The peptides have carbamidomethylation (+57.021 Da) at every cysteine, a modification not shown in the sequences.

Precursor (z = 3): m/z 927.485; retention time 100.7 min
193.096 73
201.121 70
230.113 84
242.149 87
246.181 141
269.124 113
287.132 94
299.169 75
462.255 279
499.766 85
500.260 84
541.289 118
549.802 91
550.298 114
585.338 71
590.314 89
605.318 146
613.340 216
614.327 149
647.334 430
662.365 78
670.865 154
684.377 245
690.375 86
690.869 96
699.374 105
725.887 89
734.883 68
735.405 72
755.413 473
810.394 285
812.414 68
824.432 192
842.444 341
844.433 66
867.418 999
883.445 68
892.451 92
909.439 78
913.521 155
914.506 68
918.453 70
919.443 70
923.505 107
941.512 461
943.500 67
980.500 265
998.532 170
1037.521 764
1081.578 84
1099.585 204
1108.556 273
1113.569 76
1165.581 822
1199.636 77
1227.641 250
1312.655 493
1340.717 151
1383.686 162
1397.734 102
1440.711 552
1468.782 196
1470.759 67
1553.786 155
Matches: {"NTRQIAASVGTQLGAFGAGLGYGQSEVK": "firm, 99%"}
Modifications: none | Molecular formula: C120H194N36O40 | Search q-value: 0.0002 | Precursor neutral mass: 2779.433 Da
Peak labels: y8 867.418; y12 1165.581; y10 1037.521; y15 1440.711; y13 1312.655; b7 755.413; b9 941.512; y6 647.334; b8 842.444; y7 810.394; y4 462.255; y11 1108.556; y9 980.500; b12 1227.641; b6 684.377; b5 613.340; b11 1099.585; b15 1468.782; b8-H2O 824.432; b10 998.532; y14 1383.686; a9 913.521; y16 1553.786; b13++ 670.865; b13 1340.717; b12++ 614.327; b12-H2O++ 605.318; y2 246.181; b11-H2O++ 541.289; b11++ 550.298; internal-GTQ-H2O 269.124; b9-H2O 923.505; b14++ 699.374; b14 1397.734; b14-NH3++ 690.869; internal-GTQ 287.132; b19-NH3++ 892.451; b15-H2O++ 725.887; y5 590.314; internal-QI 242.149; b14-H2O++ 690.375; b10++ 499.766; b11-H2O 1081.578; internal-TQ 230.113; b4 500.260; internal-QLG 299.169; b15++ 734.883; y18-NH3++ 883.445

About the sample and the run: The proteins had been digested by trypsin. Tandem mass spectra were obtained on Q Exactive Plus by means of HCD fragmentation.